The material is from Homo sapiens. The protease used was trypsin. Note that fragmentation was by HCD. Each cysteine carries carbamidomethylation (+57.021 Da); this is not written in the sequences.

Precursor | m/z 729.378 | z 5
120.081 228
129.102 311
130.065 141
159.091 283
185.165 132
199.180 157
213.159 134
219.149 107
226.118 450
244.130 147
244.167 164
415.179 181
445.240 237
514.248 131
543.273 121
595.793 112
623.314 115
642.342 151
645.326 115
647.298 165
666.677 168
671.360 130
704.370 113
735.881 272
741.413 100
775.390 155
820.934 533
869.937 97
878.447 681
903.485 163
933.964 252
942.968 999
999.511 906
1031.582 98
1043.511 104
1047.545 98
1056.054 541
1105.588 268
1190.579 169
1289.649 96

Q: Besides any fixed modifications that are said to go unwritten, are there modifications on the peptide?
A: Nope.

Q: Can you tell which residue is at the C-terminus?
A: The residue is lysine (K).

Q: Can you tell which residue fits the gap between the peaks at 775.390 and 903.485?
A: Observed difference: 128.095. Matching residue: lysine (K). Residue mass: 128.095.

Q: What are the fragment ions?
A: immonium F (120.081), y1-H2O (129.102), immonium W (159.091), internal-VL-CO (185.165), internal-VL (213.159), b3-H2O (226.118), b3 (244.130), y2 (244.167), internal-PMW (415.179), y4 (445.240), internal-PMWV (514.248), internal-WKPM (543.273), y6 (647.298), y17 3+ (666.677), y11 2+ (671.360), y18 3+ (704.370), y12 2+ (735.881), y7 (775.390), y14 2+ (820.934), y15-NH3 2+ (869.937), y15 2+ (878.447), y8 (903.485), y16-H2O 2+ (933.964), y16 2+ (942.968), y17 2+ (999.511), y9 (1031.582), y18-NH3 2+ (1047.545), y18 2+ (1056.054), y19 2+ (1105.588)

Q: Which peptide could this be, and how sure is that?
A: GSVFNTWKPMWVVLLEDGIEFYKKKSDNSPK
Confidence: very strong
Other contenders: none close

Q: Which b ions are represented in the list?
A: b3.

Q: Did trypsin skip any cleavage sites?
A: No cut occurred after K23, K24 and K25, so the count is 3.

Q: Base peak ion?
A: mz=942.968; ion=y16 2+; description=the last 16 residues (EDGIEFYKKKSDNSPK), charge 2+